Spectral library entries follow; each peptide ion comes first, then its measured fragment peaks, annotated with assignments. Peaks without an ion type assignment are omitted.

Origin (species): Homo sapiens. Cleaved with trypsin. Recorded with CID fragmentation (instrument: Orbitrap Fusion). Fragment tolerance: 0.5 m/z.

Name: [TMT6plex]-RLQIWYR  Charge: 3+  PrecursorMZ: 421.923
```text
159.17 | 13 [imm. W]
175.19 | 21 [y(1)]
338.27 | 34 [y(2)]
415.94 | 31 [prec-H2O^3+]
463.91 | 68 [b(5)^2+]
499.34 | 18 [b(2)]
524.42 | 100 [y(3)]
545.37 | 81 [b(6)^2+]
637.31 | 28 [y(4)]
```
How sure: 0.99

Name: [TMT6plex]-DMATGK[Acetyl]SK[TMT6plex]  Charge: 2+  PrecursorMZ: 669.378
```text
345.14 | 56 [b(1)]
376.36 | 26 [y(1)]
448.22 | 12 [a(2)]
463.27 | 52 [y(2)]
476.24 | 42 [b(2)]
547.30 | 53 [b(3)]
630.29 | 10 [b(4)-H2O]
633.40 | 26 [y(3)]
648.33 | 47 [b(4)]
660.33 | 100 [prec-H2O^2+]
690.36 | 40 [y(4)]
705.36 | 13 [b(5)]
791.52 | 75 [y(5)]
862.46 | 41 [y(6)]
863.35 | 7 [y(6) 13C]
875.49 | 38 [b(6)]
962.47 | 22 [b(7)]
993.60 | 55 [y(7)]
```
How sure: 0.99